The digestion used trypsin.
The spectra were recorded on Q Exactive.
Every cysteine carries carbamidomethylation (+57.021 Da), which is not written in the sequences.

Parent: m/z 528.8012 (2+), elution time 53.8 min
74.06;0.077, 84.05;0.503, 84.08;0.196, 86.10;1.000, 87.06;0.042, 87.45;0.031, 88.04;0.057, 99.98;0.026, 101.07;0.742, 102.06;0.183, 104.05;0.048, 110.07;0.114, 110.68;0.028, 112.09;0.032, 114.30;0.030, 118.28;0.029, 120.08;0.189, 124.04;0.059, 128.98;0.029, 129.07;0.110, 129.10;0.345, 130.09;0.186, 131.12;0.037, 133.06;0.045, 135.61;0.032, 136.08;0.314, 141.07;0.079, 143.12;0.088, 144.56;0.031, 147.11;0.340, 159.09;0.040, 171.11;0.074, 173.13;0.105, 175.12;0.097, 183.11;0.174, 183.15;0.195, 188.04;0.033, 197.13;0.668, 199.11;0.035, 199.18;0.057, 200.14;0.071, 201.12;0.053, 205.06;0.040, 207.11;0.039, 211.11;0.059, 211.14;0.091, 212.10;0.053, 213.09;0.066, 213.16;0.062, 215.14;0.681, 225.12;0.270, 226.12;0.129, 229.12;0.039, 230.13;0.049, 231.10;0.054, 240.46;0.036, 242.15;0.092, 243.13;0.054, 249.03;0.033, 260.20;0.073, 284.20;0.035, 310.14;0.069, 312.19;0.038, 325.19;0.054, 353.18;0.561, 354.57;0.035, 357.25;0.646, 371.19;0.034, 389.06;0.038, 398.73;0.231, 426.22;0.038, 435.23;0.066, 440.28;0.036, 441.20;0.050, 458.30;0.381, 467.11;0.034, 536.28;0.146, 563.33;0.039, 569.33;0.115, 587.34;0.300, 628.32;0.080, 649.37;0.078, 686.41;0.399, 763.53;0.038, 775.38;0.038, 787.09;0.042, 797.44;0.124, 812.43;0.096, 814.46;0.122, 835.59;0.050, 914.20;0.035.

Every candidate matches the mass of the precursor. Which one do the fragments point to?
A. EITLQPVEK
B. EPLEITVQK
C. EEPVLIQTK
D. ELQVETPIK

Choice D (ELQVETPIK). The b and y ions that match come to 3 for A, 1 for B, 1 for C and 9 for D.

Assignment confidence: 99%
Assigned peaks: y1 = 147.11, y2 = 260.20, y3 = 357.25, y4 = 458.30, y5 = 587.34, y6 = 686.41, y7 = 814.46, b2 = 243.13, b3 = 371.19, y1-H2O = 129.10, y1-NH3 = 130.09, y4-H2O = 440.28, y5-H2O = 569.33, y7-NH3 = 797.44, y7-H2O^2 = 398.73, b2-H2O = 225.12, b3-H2O = 353.18, a1 = 102.06, a2 = 215.14, internal TP-CO = 171.11, internal PI-CO = 183.15, internal TP = 199.11, internal VE-CO = 201.12, internal VE-H2O = 211.11, internal PI = 211.14, internal ET-H2O = 213.09, internal VE = 229.12, internal ET = 231.10, internal LQ = 242.15, internal TPI = 312.19, immonium T = 74.06, immonium E-H2O = 84.05, immonium K-NH3 = 84.08, immonium L/I = 86.10, immonium Q = 101.07